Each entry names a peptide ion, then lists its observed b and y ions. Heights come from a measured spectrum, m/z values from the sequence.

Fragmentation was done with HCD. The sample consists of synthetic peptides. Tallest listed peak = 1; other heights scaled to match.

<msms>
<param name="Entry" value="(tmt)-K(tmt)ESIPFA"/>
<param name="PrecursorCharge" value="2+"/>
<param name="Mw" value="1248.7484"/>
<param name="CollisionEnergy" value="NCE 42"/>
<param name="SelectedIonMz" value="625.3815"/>
<mz>237.123 334.176 458.797 507.323 580.858 587.428 716.471 803.503 916.587</mz>
<I>0.77 0.73 0.87 0.17 0.07 0.33 0.57 1.00 0.20</I>
<ion>"y2" "y3" "b4++" "b5++" "b6++" "b1" "b2" "b3" "b4"</ion>
</msms>

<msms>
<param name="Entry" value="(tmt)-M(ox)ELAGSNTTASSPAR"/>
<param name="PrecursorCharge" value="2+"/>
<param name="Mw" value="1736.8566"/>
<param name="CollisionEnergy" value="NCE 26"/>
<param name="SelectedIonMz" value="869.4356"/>
<mz>377.206 506.248 619.332 690.369 1048.502 1119.539 1232.623</mz>
<I>0.50 0.50 0.50 0.50 1.00 0.50 0.50</I>
<ion>"b1" "b2" "b3" "b4" "y11" "y12" "y13"</ion>
</msms>

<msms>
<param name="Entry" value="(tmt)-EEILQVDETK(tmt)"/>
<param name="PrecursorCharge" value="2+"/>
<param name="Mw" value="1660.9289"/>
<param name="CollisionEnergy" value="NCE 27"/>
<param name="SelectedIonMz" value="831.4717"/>
<mz>359.213 376.276 477.323 488.255 601.339 606.366 714.424 721.393 820.461 842.482 941.551 948.520 1056.578 1061.604 1174.688 1185.620 1303.731</mz>
<I>0.51 0.43 0.56 0.84 0.76 1.00 0.64 0.57 0.50 0.58 0.29 0.39 0.47 0.31 0.16 0.13 0.12</I>
<ion>"b1" "y1" "y2" "b2" "b3" "y3" "b4" "y4" "y5" "b5" "b6" "y6" "b7" "y7" "y8" "b8" "y9"</ion>
</msms>

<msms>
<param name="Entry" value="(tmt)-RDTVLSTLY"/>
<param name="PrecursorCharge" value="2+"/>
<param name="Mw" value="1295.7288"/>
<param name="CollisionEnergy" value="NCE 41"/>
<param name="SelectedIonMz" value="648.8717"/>
<mz>182.081 295.165 351.211 386.271 407.753 451.269 501.298 501.793 602.346 701.414 814.498 901.530 1002.578</mz>
<I>0.79 0.27 0.34 0.25 1.00 0.96 0.38 0.27 0.17 0.78 0.44 0.51 0.43</I>
<ion>"y1" "y2" "b4++" "b1" "b5++" "b6++" "b2" "b7++" "b3" "b4" "b5" "b6" "b7"</ion>
</msms>

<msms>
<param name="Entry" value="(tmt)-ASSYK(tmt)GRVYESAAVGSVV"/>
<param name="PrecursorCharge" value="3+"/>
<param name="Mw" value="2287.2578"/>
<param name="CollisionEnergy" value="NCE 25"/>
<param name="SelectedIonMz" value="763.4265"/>
<mz>118.086 217.155 301.207 304.187 361.208 460.277 800.448 843.964 879.483 915.002 951.020 964.536 993.046 1036.562 1086.097</mz>
<I>0.06 0.38 0.03 0.06 0.06 0.09 0.12 0.06 0.24 0.79 0.03 0.71 0.38 1.00 0.12</I>
<ion>"y1" "y2" "b1" "y3" "y4" "y5" "b10++" "b11++" "b12++" "b13++" "y16++" "b14++" "b15++" "b16++" "b17++"</ion>
</msms>

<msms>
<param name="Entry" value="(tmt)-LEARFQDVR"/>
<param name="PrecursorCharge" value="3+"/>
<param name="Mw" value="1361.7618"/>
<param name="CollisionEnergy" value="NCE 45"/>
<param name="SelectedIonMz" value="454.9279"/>
<mz>175.119 274.187 343.254 350.221 389.214 423.755 472.297 487.785 517.273 543.334 545.298 664.341</mz>
<I>0.58 1.00 0.20 0.09 0.03 0.01 0.27 0.04 0.04 0.09 0.04 0.05</I>
<ion>"y1" "y2" "b1" "b4++" "y3" "b5++" "b2" "b6++" "y4" "b3" "b7++" "y5"</ion>
</msms>

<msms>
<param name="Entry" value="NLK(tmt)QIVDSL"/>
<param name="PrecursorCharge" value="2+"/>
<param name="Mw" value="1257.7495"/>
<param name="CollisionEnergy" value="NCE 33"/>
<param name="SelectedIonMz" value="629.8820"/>
<mz>132.102 219.134 228.134 334.161 357.229 413.771 433.229 463.305 520.819 546.313 564.335 585.392 674.372 713.451 826.535 925.603 1031.630 1040.630</mz>
<I>0.13 0.54 0.39 0.16 1.00 0.53 0.07 0.13 0.09 0.04 0.09 1.00 0.08 0.84 0.66 0.31 0.17 0.15</I>
<ion>"y1" "y2" "b2" "y3" "b4++" "b5++" "y4" "b6++" "b7++" "y5" "b8++" "b3" "y6" "b4" "b5" "b6" "y7" "b7"</ion>
</msms>

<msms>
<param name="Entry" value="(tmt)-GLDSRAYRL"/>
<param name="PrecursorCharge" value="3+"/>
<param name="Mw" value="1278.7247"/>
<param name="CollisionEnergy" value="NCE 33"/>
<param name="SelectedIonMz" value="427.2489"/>
<mz>132.102 287.192 379.722 383.222 400.276 451.266 496.772 515.303 522.303</mz>
<I>0.05 0.03 0.02 1.00 0.05 0.02 0.01 0.39 0.05</I>
<ion>"y1" "b1" "b5++" "y6++" "b2" "y3" "b7++" "b3" "y4"</ion>
</msms>

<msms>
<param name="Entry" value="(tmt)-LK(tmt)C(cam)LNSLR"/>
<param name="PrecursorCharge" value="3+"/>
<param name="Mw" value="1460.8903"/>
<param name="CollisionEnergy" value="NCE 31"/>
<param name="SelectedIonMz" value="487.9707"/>
<mz>175.119 288.203 343.254 350.760 375.235 430.775 487.317 489.278 544.339 560.329 587.855 602.362 644.397 762.393</mz>
<I>0.81 0.03 0.08 0.13 0.05 0.19 0.70 0.07 0.46 0.24 1.00 0.05 0.57 0.08</I>
<ion>"y1" "y2" "b1" "b2++" "y3" "b3++" "b4++" "y4" "b5++" "y7++" "b6++" "y5" "b7++" "y6"</ion>
</msms>

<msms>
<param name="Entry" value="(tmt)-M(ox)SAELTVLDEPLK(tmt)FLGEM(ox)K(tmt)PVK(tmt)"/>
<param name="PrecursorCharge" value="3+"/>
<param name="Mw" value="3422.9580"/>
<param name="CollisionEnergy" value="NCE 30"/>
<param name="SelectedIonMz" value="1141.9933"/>
<mz>376.276 377.206 464.238 535.275 538.849 572.397 631.881 664.317 688.423 777.401 878.449 929.655 940.586 951.537 977.518 1025.071 1045.654 1076.690 1081.613 1090.602 1110.176 1167.689 1174.645 1205.629 1224.231 1262.754 1273.765 1324.289 1334.671 1375.838 1380.831 1426.792 1480.871 1522.907 1524.387 1524.852</mz>
<I>0.32 0.16 0.04 0.04 0.08 0.36 0.04 0.12 0.08 0.12 0.12 0.08 0.08 0.36 0.16 0.16 0.64 0.08 0.36 0.20 1.00 0.12 0.12 0.60 0.24 0.16 0.16 0.20 0.24 0.08 0.16 0.12 0.08 0.08 0.12 0.20</I>
<ion>"y1" "b1" "b2" "b3" "y5++" "y3" "y7++" "b4" "y8++" "b5" "b6" "y4" "y10++" "b13++" "b7" "b14++" "y12++" "y5" "b15++" "b8" "y13++" "y14++" "b17++" "b9" "y15++" "y7" "y16++" "y17++" "b10" "y8" "y18++" "b19++" "y20++" "y9" "y21++" "b21++"</ion>
</msms>

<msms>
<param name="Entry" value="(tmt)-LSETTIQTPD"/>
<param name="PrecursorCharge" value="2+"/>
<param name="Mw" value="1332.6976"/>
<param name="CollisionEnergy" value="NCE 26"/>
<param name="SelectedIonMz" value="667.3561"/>
<mz>231.098 332.145 343.254 460.204 559.329 660.377 761.424 874.508 1002.567 1103.615</mz>
<I>0.98 0.20 0.02 0.02 0.03 0.05 0.34 0.47 0.54 1.00</I>
<ion>"y2" "y3" "b1" "y4" "b3" "b4" "b5" "b6" "b7" "b8"</ion>
</msms>

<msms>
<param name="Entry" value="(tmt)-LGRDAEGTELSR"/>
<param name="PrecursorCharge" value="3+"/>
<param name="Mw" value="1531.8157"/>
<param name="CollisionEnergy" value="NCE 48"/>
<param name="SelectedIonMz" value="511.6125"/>
<mz>175.119 262.151 278.692 336.206 343.254 371.724 375.235 400.276 436.245 464.756 504.278 515.280 556.377 579.801 595.792 605.325 662.347 679.859 791.389 862.427 871.484 977.453 1158.595</mz>
<I>1.00 0.25 0.18 0.38 0.28 0.05 0.38 0.21 0.11 0.12 0.11 0.10 0.01 0.12 0.02 0.06 0.23 0.02 0.07 0.08 0.01 0.05 0.01</I>
<ion>"y1" "y2" "b3++" "b4++" "b1" "b5++" "y3" "b2" "b6++" "b7++" "y4" "b8++" "b3" "b9++" "y11++" "y5" "y6" "b11++" "y7" "y8" "b6" "y9" "b9"</ion>
</msms>

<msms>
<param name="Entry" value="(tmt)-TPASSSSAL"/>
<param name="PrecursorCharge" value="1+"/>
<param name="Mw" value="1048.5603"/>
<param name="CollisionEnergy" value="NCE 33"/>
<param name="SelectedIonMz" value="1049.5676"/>
<mz>331.218 464.235 499.308 551.267 586.340 673.372 719.357 760.404 847.436 918.473</mz>
<I>1.00 0.02 0.27 0.02 0.26 0.25 0.57 0.21 0.29 0.28</I>
<ion>"b1" "y5" "b3" "y6" "b4" "b5" "y8" "b6" "b7" "b8"</ion>
</msms>

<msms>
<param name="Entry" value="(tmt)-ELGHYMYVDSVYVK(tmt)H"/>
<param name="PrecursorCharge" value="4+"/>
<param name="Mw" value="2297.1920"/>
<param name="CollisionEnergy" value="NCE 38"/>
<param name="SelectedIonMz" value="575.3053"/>
<mz>156.077 257.171 306.705 333.692 359.213 388.237 415.224 472.297 480.744 513.335 529.318 538.801 562.276 588.335 611.810 612.403 666.377 669.323 712.840 735.387 775.466 829.441 874.535 960.481 961.567 1076.594</mz>
<I>1.00 0.10 0.07 0.76 0.11 0.14 0.67 0.15 0.45 0.56 0.76 0.05 0.32 0.04 0.09 0.20 0.50 0.20 0.08 0.02 0.24 0.07 0.03 0.04 0.04 0.05</I>
<ion>"y1" "y2++" "y3++" "b4++" "b1" "y4++" "b5++" "b2" "b6++" "y2" "b3" "y7++" "b7++" "y8++" "b8++" "y3" "b4" "b9++" "b10++" "y10++" "y4" "b5" "y5" "b6" "y6" "y7"</ion>
</msms>